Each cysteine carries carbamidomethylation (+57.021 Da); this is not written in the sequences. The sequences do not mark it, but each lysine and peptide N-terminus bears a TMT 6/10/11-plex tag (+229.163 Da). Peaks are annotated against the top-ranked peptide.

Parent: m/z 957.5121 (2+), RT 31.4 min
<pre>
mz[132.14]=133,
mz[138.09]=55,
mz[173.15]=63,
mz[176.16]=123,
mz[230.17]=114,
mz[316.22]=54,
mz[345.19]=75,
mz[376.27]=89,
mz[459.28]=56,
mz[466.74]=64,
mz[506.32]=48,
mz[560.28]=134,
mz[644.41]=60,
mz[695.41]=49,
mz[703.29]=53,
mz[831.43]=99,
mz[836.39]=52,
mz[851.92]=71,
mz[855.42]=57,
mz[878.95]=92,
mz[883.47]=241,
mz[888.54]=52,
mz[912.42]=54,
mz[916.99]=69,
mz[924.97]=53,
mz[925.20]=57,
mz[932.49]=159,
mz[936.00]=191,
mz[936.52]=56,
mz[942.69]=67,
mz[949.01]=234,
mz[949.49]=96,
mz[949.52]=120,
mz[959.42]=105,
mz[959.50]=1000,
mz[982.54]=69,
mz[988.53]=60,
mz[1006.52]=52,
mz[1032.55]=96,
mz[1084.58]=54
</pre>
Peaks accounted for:
y1	376.27
y5	883.47
y6	982.54
b1	345.19
b3	560.28
b6	831.43
b7	932.49
precursor-NH3++	949.01
intact tag	230.17
Match: DNTGTLTVYTNEK
Reliability: almost certain, 99%
PTMs: only the fixed ones; Calculated mass: 1913.0148 Da; Precursor mass error: -2.7 ppm; Bond coverage: 6 of 12; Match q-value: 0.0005; Order not shown by the fragments: N2-T3, G4-L6, Y9-E12

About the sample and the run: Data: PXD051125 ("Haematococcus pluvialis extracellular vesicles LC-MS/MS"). Sample details: organism: Haematococcus pluvialis; material: extracellular vesicles from culture medium; treatment: high light (350 µmol/m2/s) and sodium acetate (45 mM) stress; extract: exosome protein extraction kit, tryptic peptides; method: TMT labelling, HPLC fractionation, LC-MS/MS. Proteolytic enzyme: trypsin.